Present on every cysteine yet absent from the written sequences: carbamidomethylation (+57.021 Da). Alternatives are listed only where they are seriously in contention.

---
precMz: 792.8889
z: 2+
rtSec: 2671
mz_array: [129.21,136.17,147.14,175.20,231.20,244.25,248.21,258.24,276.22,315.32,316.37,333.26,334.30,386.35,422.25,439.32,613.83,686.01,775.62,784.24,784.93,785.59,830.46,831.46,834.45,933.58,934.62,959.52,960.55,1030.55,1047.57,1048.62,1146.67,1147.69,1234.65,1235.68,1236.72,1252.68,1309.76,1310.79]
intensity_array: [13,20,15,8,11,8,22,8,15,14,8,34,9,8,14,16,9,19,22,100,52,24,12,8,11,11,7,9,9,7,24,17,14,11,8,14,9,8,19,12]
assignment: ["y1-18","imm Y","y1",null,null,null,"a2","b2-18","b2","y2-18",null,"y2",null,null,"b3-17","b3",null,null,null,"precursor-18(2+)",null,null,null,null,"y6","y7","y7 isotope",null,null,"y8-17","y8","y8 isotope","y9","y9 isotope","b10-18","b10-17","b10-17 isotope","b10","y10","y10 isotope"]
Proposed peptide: QFYVNVEKEDWK (65%) / QFYVNVDKEEWK (35%)
The fragments do not clearly separate these candidates.

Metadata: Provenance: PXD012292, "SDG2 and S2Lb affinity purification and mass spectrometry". Sample organism: Arabidopsis thaliana. Experimental condition: material: seedlings; time: 10 days old. The protein sample was treated with trypsin for digestion. Instrument = Orbitrap Fusion. Expect fragment mass errors of up to 0.5 m/z.